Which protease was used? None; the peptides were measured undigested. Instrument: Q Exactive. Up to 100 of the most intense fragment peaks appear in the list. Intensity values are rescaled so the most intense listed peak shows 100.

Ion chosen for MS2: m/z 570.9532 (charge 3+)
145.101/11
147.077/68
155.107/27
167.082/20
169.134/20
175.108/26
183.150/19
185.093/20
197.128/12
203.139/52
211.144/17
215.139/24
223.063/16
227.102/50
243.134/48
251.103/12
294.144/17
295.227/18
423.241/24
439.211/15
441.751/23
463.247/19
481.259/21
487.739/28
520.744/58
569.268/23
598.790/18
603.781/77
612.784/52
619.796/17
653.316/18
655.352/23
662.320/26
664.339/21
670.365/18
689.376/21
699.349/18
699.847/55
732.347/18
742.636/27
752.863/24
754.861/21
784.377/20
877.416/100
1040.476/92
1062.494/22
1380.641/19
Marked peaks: 203.139 -> y2 +LA, 877.416 -> b7, 439.211 -> b7^2, 1040.476 -> b8 +Y, 520.744 -> b8^2, 569.268 -> b9^2 +P, 612.784 -> b10^2 +S, 662.320 -> b11^2 +V, 1380.641 -> b12 +G, 754.861 -> b13^2 +Q, 603.781 -> b10-H2O^2, 653.316 -> b11-H2O^2
Top hit: KRSNEFDYPSVGQLA (confidence 99%)
Chemical formula: C75H115N21O25
Monoisotopic mass: 1709.8373 Da
Precursor error: +0.3 ppm
Cleavages seen: 7 of 14
Species: Mus musculus
Order not shown by the fragments: K1-D7, L14-A15